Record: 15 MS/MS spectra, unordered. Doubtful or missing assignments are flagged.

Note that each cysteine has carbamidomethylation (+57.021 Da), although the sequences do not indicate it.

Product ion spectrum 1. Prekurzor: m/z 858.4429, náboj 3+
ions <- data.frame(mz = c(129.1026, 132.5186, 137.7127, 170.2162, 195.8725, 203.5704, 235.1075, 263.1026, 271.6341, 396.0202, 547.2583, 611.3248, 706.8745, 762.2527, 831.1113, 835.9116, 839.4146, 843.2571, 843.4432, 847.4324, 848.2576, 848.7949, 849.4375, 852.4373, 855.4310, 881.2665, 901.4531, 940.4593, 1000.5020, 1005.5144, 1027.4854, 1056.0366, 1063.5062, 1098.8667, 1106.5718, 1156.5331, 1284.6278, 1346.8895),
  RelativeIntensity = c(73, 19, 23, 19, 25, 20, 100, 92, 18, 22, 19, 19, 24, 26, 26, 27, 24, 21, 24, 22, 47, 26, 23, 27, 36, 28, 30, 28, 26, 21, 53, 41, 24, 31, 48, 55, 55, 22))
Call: DFVTTEKQNLIKESTSSTTSQTK
Certainty: 90%
Close rivals: nothing close
Mass error: +7.8 ppm | Explained intensity: 51% | Backbone bonds with an ion: 10 of 22 | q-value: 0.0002 | From protein: Titin isoform X1 (LOC113495447, A0A7E5VNR1)
Fragment matches:
129.1026,y1-H2O+
235.1075,a2+
263.1026,b2+
839.4146,y8+
852.4373,prec-H2O+++
940.4593,y9+
1005.5144,b18++
1027.4854,y10+
1056.0366,b19++
1063.5062,b9+
1106.5718,y20++
1156.5331,y11+
1284.6278,y12+

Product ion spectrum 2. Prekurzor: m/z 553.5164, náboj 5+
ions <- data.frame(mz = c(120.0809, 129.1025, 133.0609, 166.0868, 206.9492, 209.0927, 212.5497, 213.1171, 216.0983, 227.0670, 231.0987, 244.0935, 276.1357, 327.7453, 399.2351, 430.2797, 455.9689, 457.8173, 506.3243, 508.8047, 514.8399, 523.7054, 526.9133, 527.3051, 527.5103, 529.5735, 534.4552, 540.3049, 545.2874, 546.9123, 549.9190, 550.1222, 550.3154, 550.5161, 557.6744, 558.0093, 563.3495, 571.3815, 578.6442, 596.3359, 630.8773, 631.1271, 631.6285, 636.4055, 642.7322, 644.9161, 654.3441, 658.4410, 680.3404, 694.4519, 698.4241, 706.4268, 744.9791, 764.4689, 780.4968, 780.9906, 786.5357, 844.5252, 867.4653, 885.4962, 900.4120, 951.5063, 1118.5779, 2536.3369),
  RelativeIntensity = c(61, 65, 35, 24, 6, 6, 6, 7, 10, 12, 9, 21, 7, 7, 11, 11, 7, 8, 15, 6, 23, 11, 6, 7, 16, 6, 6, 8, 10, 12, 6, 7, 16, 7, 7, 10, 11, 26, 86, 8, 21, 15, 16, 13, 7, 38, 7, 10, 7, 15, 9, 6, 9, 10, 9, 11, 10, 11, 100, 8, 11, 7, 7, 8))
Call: DQTEKAFQKQATVFLNKKGGLKRK
Certainty: 90%
Close rivals: nothing close
Mass error: -3.6 ppm | Explained intensity: 40% | Backbone bonds with an ion: 11 of 23 | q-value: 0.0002 | From protein: Small ribosomal subunit protein uS17 (LOC113499276, A0A7E5W5J4)
Fragment matches:
120.0809,imm(F)
129.1025,y1-H2O+
216.0983,a2+
227.0670,b2-NH3+
244.0935,b2+
430.2797,y11+++
457.8173,y8++
506.3243,y9-NH3++
514.8399,y9++
549.9190,prec-H2O^5
550.1222,prec-NH3^5
563.3495,y15+++
571.3815,y10++
636.4055,y11-NH3++
644.9161,y11++
658.4410,y6+
680.3404,b12-NH3++
694.4519,y12++
744.9791,y13++
780.4968,y14++
786.5357,y7+
844.5252,y15++

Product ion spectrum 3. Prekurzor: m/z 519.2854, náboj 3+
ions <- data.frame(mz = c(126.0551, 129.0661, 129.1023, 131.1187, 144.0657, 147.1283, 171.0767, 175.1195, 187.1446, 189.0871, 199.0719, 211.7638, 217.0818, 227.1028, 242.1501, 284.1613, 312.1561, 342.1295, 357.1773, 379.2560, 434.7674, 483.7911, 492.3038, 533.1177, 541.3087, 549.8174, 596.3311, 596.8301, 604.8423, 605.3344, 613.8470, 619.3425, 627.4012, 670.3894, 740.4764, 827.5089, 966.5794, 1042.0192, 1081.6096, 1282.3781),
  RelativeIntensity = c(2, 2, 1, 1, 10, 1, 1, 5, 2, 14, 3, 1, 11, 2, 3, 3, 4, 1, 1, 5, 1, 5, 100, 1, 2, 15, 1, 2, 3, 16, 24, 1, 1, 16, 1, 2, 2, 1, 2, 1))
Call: DTLQDPELLRVTR
Certainty: 99%
Close rivals: nothing close
Mass error: -1.4 ppm | Explained intensity: 87% | Backbone bonds with an ion: 6 of 12 | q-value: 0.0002 | From protein: EIF-2-alpha kinase activator GCN1 (LOC113504678, A0A7E5WRW0)
Fragment matches:
175.1195,y1+
189.0871,a2+
199.0719,b2-H2O+
217.0818,b2+
227.1028,internal PE
242.1501,internal LQ
312.1561,b3-H2O+
342.1295,internal DPE
357.1773,internal LQD
379.2560,y6++
434.7674,y7-H2O++
483.7911,y8-NH3++
492.3038,y8++
541.3087,y9-NH3++
549.8174,y9++
604.8423,y10-H2O++
605.3344,y10-NH3++
613.8470,y10++
670.3894,y11++
740.4764,y6-NH3+
966.5794,y8-NH3+
1081.6096,y9-NH3+

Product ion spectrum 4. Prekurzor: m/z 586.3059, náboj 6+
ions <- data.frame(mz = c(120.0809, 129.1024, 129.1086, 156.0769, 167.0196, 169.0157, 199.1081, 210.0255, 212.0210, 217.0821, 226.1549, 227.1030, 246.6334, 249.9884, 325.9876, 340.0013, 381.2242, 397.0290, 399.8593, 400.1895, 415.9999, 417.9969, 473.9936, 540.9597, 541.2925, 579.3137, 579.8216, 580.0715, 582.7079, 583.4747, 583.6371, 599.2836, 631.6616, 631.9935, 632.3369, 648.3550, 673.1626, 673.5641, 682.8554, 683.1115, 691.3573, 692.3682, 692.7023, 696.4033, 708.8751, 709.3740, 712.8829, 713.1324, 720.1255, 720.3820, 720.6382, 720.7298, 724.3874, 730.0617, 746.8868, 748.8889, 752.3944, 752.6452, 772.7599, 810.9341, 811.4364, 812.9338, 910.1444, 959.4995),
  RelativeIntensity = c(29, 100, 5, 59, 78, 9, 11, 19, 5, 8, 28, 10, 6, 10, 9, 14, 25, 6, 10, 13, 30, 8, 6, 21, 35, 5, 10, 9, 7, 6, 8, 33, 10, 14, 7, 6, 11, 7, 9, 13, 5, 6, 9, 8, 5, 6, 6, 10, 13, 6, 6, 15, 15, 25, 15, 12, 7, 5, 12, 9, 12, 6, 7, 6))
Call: DEWRPAERPVQKKPKDNLKPEGEFEQPKH
Certainty: 90%
Close rivals: nothing close
Mass error: -1.2 ppm | Explained intensity: 39% | Backbone bonds with an ion: 8 of 28 | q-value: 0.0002 | From protein: Titin isoform X1 (LOC113495447, A0A7E5VNR1)
Fragment matches:
120.0809,imm(F)
156.0769,y1+
217.0821,a2+
246.6334,y4-NH3++
381.2242,y3+
399.8593,y10+++
540.9597,b13+++
541.2925,b13+++ isotope
583.4747,prec-NH3^6
583.6371,prec-NH3^6 isotope
599.2836,y10++
631.6616,y16+++
631.9935,y16+++ isotope
692.3682,b17+++
692.7023,b17+++ isotope
696.4033,internal PKDNLK
730.0617,b18+++
746.8868,b12++
772.7599,b19+++
810.9341,b13++
811.4364,b13++ isotope
910.1444,b23+++

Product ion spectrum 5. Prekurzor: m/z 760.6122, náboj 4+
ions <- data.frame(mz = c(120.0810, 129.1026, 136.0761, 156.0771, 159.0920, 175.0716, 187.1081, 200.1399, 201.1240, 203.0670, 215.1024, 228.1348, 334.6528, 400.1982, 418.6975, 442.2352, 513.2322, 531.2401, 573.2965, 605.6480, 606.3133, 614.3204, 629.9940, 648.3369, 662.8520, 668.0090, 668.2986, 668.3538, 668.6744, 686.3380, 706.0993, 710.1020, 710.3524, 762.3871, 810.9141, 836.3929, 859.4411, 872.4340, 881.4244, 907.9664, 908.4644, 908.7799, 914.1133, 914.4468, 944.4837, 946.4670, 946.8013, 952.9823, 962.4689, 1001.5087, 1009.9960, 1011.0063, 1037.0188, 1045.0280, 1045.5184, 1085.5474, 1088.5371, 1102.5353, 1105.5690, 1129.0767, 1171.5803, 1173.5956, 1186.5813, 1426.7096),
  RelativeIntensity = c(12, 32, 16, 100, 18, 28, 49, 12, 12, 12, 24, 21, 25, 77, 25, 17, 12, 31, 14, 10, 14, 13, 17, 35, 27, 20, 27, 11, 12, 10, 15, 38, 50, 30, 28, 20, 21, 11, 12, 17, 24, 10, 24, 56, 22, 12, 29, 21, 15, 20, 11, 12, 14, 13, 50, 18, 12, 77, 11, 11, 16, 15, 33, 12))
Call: DSPPLCRPSTTYTRLAAMANPAHMPFH
Certainty: 90%
Close rivals: nothing close
Mass error: -3.8 ppm | Explained intensity: 53% | Backbone bonds with an ion: 12 of 26 | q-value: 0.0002 | From protein: Nucleoporin SEH1 (LOC113505304, A0A7E5WSG7)
Fragment matches:
120.0810,imm(F)
136.0761,imm(Y)
156.0771,y1+
175.0716,a2+
203.0670,b2+
334.6528,y5++
400.1982,y3+
418.6975,y7++
513.2322,y4-H2O+
531.2401,y4+
606.3133,b16+++
668.2986,y5+
710.1020,y25++++
710.3524,y25++++ isotope
836.3929,y7+
914.1133,y24+++
914.4468,y16++
944.4837,b17++
946.4670,y25+++
946.8013,y25+++ isotope
1009.9960,b18++
1045.5184,b19++
1102.5353,b20++
1186.5813,b22++

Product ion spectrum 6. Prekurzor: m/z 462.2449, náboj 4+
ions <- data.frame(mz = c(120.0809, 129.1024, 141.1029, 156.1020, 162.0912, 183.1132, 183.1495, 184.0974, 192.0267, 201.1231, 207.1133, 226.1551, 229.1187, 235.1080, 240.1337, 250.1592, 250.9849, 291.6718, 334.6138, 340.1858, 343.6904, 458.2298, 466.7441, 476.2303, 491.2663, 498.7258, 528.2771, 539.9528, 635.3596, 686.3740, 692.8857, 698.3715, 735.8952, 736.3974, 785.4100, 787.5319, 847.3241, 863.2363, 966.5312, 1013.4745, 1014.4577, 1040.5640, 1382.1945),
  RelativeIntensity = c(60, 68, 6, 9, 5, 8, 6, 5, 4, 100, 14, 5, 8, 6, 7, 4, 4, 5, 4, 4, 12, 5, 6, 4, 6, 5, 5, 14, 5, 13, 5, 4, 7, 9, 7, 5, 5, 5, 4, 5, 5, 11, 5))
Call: DLFSNTKPKEPIEEKA
Certainty: 90%
Close rivals: nothing close
Mass error: -0.8 ppm | Explained intensity: 57% | Backbone bonds with an ion: 5 of 15 | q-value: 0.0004 | From protein: Uncharacterized protein LOC113508942 isoform X1 (LOC113508942, A0A7E5X5Q3)
Fragment matches:
120.0809,imm(F)
201.1231,a2+
207.1133,internal FS-CO
226.1551,internal KP
229.1187,b2+
235.1080,internal FS
340.1858,internal EPI
343.6904,y6++
458.2298,y4-H2O+
539.9528,y14+++
635.3596,y11++
686.3740,y6+
735.8952,y13++
736.3974,y13++ isotope
1040.5640,y9+

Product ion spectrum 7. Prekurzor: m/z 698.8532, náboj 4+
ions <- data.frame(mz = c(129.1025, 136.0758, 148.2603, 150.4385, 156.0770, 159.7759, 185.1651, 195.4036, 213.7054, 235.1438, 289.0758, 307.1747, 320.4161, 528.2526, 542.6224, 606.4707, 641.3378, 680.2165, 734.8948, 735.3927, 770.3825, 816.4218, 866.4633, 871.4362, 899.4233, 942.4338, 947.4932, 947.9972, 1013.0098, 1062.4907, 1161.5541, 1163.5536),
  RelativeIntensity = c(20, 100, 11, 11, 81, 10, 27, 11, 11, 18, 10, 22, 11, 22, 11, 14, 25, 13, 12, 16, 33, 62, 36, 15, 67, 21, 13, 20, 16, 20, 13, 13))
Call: DARNALEEYVYELRGKLSEGETLH
Certainty: 90%
Close rivals: nothing close
Mass error: +2.1 ppm | Explained intensity: 62% | Backbone bonds with an ion: 8 of 23 | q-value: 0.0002 | From protein: 97 kDa heat shock protein isoform X1 (LOC113508321, A0A7E5X348)
Fragment matches:
136.0758,imm(Y)
156.0770,y1+
528.2526,b5+
641.3378,b6+
734.8948,y13++
735.3927,y13++ isotope
770.3825,b7+
816.4218,y14++
899.4233,b8+
947.4932,y16++
947.9972,y16++ isotope
1062.4907,b9+
1161.5541,b10+

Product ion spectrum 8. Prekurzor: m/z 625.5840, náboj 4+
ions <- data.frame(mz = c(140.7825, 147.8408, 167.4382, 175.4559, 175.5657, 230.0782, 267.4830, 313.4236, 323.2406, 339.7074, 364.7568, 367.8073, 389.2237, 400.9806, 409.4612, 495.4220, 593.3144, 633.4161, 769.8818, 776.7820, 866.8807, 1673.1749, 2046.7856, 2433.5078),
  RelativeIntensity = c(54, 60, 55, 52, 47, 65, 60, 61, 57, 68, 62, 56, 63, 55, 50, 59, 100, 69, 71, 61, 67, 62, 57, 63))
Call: DLRAHLAALTDHNHALRARAYN
Certainty: 60%
Close rivals: nothing close
Fragment matches:
389.2237,b7++
593.3144,b5+
769.8818,y13++

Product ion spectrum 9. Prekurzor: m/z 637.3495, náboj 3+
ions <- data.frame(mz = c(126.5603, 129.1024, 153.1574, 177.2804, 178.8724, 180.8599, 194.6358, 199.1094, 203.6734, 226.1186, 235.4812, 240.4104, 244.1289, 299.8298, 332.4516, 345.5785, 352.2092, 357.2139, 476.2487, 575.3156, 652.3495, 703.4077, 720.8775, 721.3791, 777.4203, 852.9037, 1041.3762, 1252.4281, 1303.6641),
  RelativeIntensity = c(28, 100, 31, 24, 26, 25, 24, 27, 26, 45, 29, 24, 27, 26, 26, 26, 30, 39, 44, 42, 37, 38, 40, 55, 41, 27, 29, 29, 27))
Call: DKIIHQETLEKVTAER
Certainty: 90%
Close rivals: nothing close
Mass error: -0.1 ppm | Explained intensity: 44% | Backbone bonds with an ion: 7 of 15 | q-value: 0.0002 | From protein: Transforming acidic coiled-coil-containing protein 2-like (LOC113498922, A0A7E5W2Z2)
Fragment matches:
226.1186,b2-H2O+
244.1289,b2+
352.2092,y6++
357.2139,b3+
476.2487,y4+
575.3156,y5+
652.3495,y11++
703.4077,y6+
720.8775,y12++
721.3791,y12++ isotope
777.4203,y13++

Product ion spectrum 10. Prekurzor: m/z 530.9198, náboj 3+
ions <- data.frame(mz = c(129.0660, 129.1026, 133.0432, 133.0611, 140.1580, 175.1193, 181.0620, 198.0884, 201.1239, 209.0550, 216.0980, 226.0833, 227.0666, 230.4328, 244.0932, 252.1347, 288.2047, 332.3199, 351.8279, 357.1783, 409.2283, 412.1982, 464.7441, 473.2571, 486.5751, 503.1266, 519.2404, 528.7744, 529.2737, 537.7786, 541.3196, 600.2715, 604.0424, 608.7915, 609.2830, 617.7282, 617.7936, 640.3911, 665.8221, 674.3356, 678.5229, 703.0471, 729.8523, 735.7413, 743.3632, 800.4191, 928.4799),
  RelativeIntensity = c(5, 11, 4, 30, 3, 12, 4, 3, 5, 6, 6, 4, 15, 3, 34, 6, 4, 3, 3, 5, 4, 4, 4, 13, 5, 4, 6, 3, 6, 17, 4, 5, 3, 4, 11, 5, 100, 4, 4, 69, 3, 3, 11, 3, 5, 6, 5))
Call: DQICEQCVNRLR
Certainty: 99%
Close rivals: nothing close
Mass error: -1.7 ppm | Explained intensity: 73% | Backbone bonds with an ion: 7 of 11 | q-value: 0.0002 | From protein: Zinc finger protein 431-like isoform X1 (LOC113505461, A0A7E5WT11)
Fragment matches:
133.0432,imm(C(cam))
175.1193,y1+
216.0980,a2+
226.0833,b2-H2O+
227.0666,b2-NH3+
244.0932,b2+
288.2047,y2+
357.1783,b3+
409.2283,y6++
412.1982,y9+++
464.7441,y7-NH3++
473.2571,y7++
528.7744,y8-H2O++
537.7786,y8++
541.3196,y4-NH3+
608.7915,y9-H2O++
609.2830,y9-NH3++
617.7936,y9++
640.3911,y5-NH3+
665.8221,y10-NH3++
674.3356,y10++
729.8523,y11-NH3++
800.4191,y6-NH3+
928.4799,y7-NH3+

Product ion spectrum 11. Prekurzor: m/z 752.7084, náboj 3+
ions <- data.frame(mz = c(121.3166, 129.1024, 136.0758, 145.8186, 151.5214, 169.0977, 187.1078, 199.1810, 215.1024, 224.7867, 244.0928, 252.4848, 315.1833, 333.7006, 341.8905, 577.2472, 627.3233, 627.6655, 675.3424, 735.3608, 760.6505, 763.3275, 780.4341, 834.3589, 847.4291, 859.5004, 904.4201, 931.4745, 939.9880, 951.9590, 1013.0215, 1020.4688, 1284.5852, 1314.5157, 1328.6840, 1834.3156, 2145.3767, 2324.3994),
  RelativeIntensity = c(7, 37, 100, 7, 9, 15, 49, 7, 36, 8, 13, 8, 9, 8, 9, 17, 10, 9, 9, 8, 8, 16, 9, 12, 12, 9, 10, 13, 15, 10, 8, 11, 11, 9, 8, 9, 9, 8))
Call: DVYPALKGKTYSVAWKDEEG
Certainty: 90%
Close rivals: nothing close
Mass error: -3.4 ppm | Explained intensity: 59% | Backbone bonds with an ion: 8 of 19 | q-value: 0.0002 | From protein: Sequestosome-1-like isoform X1 (LOC113496361, A0A7E5VT66)
Fragment matches:
136.0758,imm(Y)
169.0977,internal PA
187.1078,a2+
215.1024,b2+
315.1833,internal WK
577.2472,y5+
735.3608,y13++
763.3275,y6+
834.3589,y7+
847.4291,y15-NH3++
931.4745,y17-NH3++
939.9880,y17++
1013.0215,y18-NH3++
1020.4688,y9+
1284.5852,y11+

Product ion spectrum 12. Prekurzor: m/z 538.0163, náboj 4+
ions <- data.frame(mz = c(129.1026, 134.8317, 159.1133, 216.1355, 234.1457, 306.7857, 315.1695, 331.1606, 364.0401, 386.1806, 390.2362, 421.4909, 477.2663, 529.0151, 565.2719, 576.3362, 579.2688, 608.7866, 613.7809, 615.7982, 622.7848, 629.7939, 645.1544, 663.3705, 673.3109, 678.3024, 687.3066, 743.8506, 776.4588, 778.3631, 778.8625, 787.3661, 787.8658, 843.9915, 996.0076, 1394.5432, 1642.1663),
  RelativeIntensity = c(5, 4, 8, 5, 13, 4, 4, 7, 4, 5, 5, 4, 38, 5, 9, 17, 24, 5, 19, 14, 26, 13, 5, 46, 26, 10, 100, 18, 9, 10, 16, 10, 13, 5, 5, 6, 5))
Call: DNRPASRSSGESELSVSGVSK
Certainty: 90%
Close rivals: nothing close
Mass error: -2.1 ppm | Explained intensity: 76% | Backbone bonds with an ion: 9 of 20 | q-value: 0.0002 | From protein: Spectrin beta chain, non-erythrocytic 1 isoform X1 (LOC113507246, A0A7E5WZP3)
Fragment matches:
129.1026,y1-H2O+
216.1355,y2-H2O+
234.1457,y2+
331.1606,internal SVSG
386.1806,b3+
390.2362,y4+
477.2663,y5+
576.3362,y6+
579.2688,b11++
613.7809,b12-H2O++
622.7848,b12++
663.3705,y7+
678.3024,b13-H2O++
687.3066,b13++
743.8506,b14++
776.4588,y8+
778.3631,b15-H2O++
778.8625,b15-NH3++
787.3661,b15++
787.8658,b15++ isotope

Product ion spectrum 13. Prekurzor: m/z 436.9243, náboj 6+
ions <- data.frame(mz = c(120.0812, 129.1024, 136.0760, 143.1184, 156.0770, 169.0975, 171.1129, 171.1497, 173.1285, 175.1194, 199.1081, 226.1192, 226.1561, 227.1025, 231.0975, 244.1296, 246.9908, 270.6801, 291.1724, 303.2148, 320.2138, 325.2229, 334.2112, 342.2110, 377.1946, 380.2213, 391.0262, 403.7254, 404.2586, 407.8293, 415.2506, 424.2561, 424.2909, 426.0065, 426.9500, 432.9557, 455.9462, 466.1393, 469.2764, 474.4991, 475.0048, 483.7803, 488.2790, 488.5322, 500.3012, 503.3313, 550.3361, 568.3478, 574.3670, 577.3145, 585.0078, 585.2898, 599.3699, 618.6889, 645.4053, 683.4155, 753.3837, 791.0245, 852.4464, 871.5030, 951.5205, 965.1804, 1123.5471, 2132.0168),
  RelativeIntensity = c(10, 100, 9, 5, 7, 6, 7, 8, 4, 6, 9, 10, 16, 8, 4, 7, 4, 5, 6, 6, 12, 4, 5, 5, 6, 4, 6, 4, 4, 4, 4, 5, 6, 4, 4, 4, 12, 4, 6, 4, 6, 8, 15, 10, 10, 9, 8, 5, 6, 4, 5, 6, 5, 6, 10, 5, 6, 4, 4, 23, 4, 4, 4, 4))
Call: DKPKVVPTKEEPAVVKPEAASIKR
Certainty: 99%
Close rivals: nothing close
Mass error: +0.4 ppm | Explained intensity: 33% | Backbone bonds with an ion: 13 of 23 | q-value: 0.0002 | From protein: Uncharacterized protein LOC113496173 isoform X1 (LOC113496173, A0A7E5VRZ5)
Fragment matches:
175.1194,y1+
226.1192,b2-H2O+
227.1025,b2-NH3+
244.1296,b2+
291.1724,y8+++
303.2148,y2+
325.2229,internal PKV
334.2112,b6++
424.2561,b8-H2O++
424.2909,internal PKVV
455.9462,y13+++
469.2764,b4+
500.3012,y9++
503.3313,y4+
550.3361,b5-H2O+
568.3478,b5+
574.3670,y5+
585.2898,internal PTKEE
599.3699,y11++
645.4053,y6+
683.4155,y13++
871.5030,y8+

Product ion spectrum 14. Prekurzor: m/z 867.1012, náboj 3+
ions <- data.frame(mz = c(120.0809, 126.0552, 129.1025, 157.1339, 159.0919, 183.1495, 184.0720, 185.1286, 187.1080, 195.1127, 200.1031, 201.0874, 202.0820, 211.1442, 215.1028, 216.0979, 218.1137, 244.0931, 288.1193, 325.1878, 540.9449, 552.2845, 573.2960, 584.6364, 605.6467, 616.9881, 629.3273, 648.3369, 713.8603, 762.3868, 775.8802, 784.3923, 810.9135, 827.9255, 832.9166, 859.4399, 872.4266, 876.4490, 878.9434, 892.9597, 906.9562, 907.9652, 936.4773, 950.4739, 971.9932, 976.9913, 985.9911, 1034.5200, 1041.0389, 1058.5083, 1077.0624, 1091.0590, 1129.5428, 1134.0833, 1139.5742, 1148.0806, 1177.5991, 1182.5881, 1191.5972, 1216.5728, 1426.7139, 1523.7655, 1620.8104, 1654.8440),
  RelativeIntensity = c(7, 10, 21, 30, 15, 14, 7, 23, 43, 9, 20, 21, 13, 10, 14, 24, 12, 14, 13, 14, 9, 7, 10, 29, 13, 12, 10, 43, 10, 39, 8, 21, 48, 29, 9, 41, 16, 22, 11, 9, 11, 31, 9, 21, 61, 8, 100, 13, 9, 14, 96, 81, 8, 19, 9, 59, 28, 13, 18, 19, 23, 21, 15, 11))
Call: DVNEYFARLQGTRYVSAPINSQA
Certainty: 90%
Close rivals: nothing close
Mass error: -0.3 ppm | Explained intensity: 34% | Backbone bonds with an ion: 8 of 22 | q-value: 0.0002 | From protein: Uncharacterized protein LOC113508942 isoform X1 (LOC113508942, A0A7E5X5Q3)
Fragment matches:
120.0809,imm(F)
187.1080,a2+
200.1031,y2-H2O+
201.0874,y2-NH3+
215.1028,b2+
218.1137,y2+
288.1193,y3-NH3+
325.1878,internal PIN
629.3273,y6+
906.9562,b15++
950.4739,b16++
976.9913,b17-H2O++
985.9911,b17++
1034.5200,b18++
1091.0590,b19++
1139.5742,b20-NH3++
1148.0806,b20++
1182.5881,b21-H2O++
1191.5972,b21++

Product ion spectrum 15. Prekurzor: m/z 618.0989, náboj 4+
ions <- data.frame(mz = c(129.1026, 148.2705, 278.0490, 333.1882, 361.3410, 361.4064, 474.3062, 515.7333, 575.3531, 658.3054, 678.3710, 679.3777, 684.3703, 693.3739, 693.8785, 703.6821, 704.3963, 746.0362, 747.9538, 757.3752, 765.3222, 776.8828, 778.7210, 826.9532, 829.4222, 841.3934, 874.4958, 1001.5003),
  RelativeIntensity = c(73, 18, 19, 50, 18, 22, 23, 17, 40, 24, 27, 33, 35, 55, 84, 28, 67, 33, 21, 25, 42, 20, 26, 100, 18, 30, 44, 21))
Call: DLHRSVVRHTPSPLGLETSRLV
Certainty: 90%
Close rivals: nothing close
Mass error: +2.1 ppm | Explained intensity: 44% | Backbone bonds with an ion: 6 of 21 | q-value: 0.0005 | From protein: Centromere-associated protein E-like isoform X1 (LOC113507252, A0A7E5X0I2)
Fragment matches:
474.3062,y4+
575.3531,y5+
684.3703,b12-H2O++
693.3739,b12++
693.8785,b12++ isotope
704.3963,y6+
826.9532,b15++
874.4958,y8+

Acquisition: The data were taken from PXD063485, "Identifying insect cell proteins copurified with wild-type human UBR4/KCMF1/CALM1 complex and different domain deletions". organism=Trichoplusia ni. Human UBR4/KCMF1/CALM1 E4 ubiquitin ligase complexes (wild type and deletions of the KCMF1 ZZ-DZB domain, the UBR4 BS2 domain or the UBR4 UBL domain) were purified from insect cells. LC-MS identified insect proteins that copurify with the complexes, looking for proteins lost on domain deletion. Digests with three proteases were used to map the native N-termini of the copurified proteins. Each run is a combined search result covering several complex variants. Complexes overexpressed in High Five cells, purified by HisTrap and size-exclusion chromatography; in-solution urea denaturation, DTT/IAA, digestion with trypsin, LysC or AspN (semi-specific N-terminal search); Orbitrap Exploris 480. Cleavage enzyme: Asp-N. Acquisition details: instrument Orbitrap Exploris 480, fragmentation HCD.